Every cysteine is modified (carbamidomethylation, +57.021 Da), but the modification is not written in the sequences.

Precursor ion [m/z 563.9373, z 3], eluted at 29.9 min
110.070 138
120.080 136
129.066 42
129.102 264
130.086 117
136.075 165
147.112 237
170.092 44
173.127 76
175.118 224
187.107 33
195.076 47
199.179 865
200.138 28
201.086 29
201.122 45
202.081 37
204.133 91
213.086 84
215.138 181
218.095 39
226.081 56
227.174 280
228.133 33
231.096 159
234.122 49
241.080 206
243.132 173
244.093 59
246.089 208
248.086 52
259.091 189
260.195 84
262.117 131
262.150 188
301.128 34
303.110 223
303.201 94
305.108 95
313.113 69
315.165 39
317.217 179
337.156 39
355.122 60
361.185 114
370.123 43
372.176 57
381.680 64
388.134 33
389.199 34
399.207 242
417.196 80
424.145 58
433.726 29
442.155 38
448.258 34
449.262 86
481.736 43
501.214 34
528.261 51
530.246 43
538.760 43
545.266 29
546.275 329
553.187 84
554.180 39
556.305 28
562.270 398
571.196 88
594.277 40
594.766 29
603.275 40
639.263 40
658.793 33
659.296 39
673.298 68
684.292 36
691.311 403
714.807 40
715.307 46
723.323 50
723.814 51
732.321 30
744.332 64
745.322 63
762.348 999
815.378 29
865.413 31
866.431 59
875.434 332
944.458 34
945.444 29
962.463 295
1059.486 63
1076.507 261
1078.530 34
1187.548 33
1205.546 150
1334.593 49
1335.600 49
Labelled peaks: 110.07 (H immonium), 136.08 (Y immonium), 173.13 (internal-SL-CO), 175.12 (y1), 199.18 (a2), 201.09 (internal-AE), 201.12 (internal-SL), 202.08 (internal-NS), 215.14 (internal-LE-CO), 226.08 (internal-EN-H2O), 227.17 (b2), 231.10 (internal-EE-CO), 241.08 (internal-EE-H2O), 243.13 (internal-LE), 244.09 (internal-EN), 259.09 (internal-EE), 262.15 (y2), 301.13 (internal-YH), 315.17 (internal-NSL), 337.16 (y5-H2O++), 370.12 (internal-EEE-H2O), 372.18 (internal-LEE), 381.68 (y6++), 388.13 (internal-EEE), 399.21 (y3), 481.74 (y8++), 501.21 (internal-LEEE), 530.25 (y9-NH3++), 538.76 (y9++), 562.27 (y4), 594.28 (y10-H2O++), 594.77 (y10-NH3++), 603.28 (y10++), 658.79 (y11-H2O++), 659.30 (y11-H2O++ isotope), 673.30 (y5-H2O), 691.31 (y5), 732.32 (y12++), 744.33 (y6-H2O), 745.32 (y6-NH3), 762.35 (y6), 815.38 (b7), 875.43 (y7), 944.46 (y8-H2O), 945.44 (y8-NH3), 962.46 (y8), 1059.49 (y9-NH3), 1076.51 (y9), 1187.55 (y10-H2O), 1205.55 (y10), 1334.59 (y11), 1335.60 (y11 isotope)
Putative peptide: ILEEENSLAEYHSR
How sure: confident
PTMs: none; Chemical formula: C72H112N20O27; Monoisotopic mass: 1688.8006 Da; Precursor mass error: -6.2 ppm; Bonds covered: 12 of 13; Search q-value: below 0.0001; Protein match: Activating signal cointegrator 1 (TRIP4, Q15650); Position in protein: 335-348; Observed mass: 1688.790 Da; Order not shown by the fragments: none

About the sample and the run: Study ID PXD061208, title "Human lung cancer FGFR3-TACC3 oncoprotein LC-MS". Origin (species): Homo sapiens. Experimental condition: strain: A549; material: cell lysate immunoprecipitate; extract: anti-FLAG immunoprecipitation. The proteins underwent trypsin digestion. The instrument was Orbitrap Exploris 480, and the fragmentation method was HCD.